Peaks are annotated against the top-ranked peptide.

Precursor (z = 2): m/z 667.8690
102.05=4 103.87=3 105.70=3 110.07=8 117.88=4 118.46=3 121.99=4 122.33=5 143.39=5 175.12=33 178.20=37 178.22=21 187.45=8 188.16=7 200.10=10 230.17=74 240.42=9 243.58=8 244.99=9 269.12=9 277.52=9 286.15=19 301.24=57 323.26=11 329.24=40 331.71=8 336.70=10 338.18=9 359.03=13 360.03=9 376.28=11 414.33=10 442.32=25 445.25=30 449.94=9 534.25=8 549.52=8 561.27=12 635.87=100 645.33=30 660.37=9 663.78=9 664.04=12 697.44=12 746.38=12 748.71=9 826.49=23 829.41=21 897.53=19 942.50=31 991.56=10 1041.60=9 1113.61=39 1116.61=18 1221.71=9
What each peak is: 175.12 -> y(1)+ +R, 445.25 -> y(4)+ +AAQ, 645.33 -> y(6)+ +AE, 746.38 -> y(7)+ +T, 329.24 -> b(1)+ +[TMT6plex]-V, 442.32 -> b(2)+ +L, 286.15 -> y(2)-NH3+, 942.50 -> y(9)-CH4SO+, 826.49 -> b(6)-CH4SO+, 897.53 -> b(7)-CH4SO+, 301.24 -> a(1)+, 414.33 -> a(2)+, 635.87 -> precursor-CH4SO++, 102.05 -> immonium E, 230.17 -> cleaved tag
Sequence: [TMT6plex]-VLM[Oxidation]TAEAAQR [99%]
Calculated monoisotopic mass: 1333.7227 Da
Matched intensity: 54%
Bonds covered: 6 of 9
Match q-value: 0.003
Organism: Mus musculus
Observed mass: 1333.723 Da
Cleavage: one end was not made by the enzyme
Residues the ladder does not order: A5-E6, A7-Q9

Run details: This sample is of Mus musculus origin. Sample details: run type: fraction series; material: tibialis anterior muscle. Enzymatic digestion was performed using trypsin. Instrument and fragmentation method: LTQ Orbitrap Elite, HCD.